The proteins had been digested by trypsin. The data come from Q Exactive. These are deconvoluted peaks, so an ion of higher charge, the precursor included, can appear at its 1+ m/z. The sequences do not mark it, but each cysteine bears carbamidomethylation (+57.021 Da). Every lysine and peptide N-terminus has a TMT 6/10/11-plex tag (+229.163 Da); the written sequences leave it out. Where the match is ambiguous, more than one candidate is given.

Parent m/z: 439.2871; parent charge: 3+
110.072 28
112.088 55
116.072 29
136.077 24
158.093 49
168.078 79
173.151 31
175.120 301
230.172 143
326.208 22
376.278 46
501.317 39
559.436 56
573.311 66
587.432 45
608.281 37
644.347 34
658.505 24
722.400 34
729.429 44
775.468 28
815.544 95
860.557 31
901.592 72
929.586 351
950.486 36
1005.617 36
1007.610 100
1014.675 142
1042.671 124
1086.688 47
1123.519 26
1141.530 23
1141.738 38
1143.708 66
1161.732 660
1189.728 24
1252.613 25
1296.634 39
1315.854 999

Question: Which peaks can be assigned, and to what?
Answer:
| m/z | ion |
|---|---|
| 175.120 | y(1) +R |
| 501.317 | y(4) +NIV |
| 729.429 | y(6) +VE |
| 587.432 | b(1) +K |
| 815.544 | b(3) +VE |
| 929.586 | b(4) +N |
| 1042.671 | b(5) +I |
| 1141.738 | b(6) +V |
| 158.093 | y(1)-NH3 |
| 559.436 | a(1) |
| 658.505 | a(2) |
| 901.592 | a(4) |
| 1014.675 | a(5) |
| 1315.854 | precursor |
| 112.088 | imm R-NH3 |
| 230.172 | intact tag |

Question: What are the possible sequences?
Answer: KVENIVR
Est. probability: 98%

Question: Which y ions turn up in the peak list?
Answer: y1, y4 and y6.

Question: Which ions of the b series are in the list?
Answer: b1, b3, b4, b5 and b6.

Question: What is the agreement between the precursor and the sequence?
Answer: The calculated m/z equals 439.2869; accordingly, the error equals +0.4 ppm.

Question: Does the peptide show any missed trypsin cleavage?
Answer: Count: 1. Location: after K1.